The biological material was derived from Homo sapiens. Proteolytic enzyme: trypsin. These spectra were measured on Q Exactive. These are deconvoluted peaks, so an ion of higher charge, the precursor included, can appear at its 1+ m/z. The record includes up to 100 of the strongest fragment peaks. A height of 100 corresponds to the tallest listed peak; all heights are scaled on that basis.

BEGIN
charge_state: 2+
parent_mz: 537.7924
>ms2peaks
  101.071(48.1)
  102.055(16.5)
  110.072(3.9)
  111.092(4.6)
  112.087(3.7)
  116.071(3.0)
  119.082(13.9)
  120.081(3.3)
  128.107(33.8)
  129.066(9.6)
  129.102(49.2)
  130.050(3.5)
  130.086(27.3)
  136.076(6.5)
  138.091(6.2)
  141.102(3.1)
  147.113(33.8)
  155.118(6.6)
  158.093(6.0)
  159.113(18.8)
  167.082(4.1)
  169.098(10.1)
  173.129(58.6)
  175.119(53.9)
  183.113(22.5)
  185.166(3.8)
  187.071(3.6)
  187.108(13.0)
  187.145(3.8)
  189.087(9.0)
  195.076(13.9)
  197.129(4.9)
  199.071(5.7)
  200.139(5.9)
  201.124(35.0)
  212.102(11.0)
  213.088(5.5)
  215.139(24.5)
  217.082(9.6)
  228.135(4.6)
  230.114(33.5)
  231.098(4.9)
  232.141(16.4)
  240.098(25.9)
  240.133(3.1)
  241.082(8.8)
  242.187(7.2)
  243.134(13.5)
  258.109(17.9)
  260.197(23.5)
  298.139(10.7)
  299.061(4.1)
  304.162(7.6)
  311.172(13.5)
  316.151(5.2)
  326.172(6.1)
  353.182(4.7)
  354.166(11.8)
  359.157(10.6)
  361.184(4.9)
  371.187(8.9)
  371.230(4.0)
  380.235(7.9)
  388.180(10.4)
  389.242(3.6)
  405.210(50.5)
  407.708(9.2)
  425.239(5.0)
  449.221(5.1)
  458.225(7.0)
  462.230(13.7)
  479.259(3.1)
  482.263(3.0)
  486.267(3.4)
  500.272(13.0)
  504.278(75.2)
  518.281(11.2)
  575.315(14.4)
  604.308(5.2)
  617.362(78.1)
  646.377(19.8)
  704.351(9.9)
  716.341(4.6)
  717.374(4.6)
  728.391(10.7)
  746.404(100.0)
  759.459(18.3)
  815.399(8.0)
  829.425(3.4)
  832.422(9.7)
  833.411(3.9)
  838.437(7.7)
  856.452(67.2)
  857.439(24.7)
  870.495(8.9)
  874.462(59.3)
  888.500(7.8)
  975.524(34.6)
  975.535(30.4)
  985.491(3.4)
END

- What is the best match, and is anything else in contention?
  VTQEIVTER
ID confidence: very high, 99%

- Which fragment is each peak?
  746.404 is y(6)+ | 617.362 is y(5)+ | 504.278 is y(4)+ | 856.452 is y(7)-H2O+ | 874.462 is y(7)+ | 173.129 is a(2)+ | 175.119 is y(1)+ | 405.210 is y(3)+ | 101.071 is Imm-Q | 201.124 is b(2)+ | 230.114 is internal TQ | 240.098 is internal QE-H2O | 857.439 is y(7)-NH3+ | 215.139 is internal EI-CO | 183.113 is b(2)-H2O+ | 258.109 is internal QE | 102.055 is Imm-E | 243.134 is internal EI | 311.172 is b(3)-H2O+ | 212.102 is internal TQ-H2O | 728.391 is y(6)-H2O+ | 359.157 is internal TQE | 388.180 is y(3)-NH3+ | 304.162 is y(2)+ | 458.225 is b(4)+ | 158.093 is y(1)-NH3+ | 213.088 is internal TE-H2O | 231.098 is internal TE | 112.087 is Imm-R-NH3 | 486.267 is y(4)-H2O+ | 479.259 is y(8)-H2O++

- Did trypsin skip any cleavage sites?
  Missed sites: 0.

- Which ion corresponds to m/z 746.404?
  m/z 746.404: y(6)+, the last 6 residues (EIVTER), charge 1+.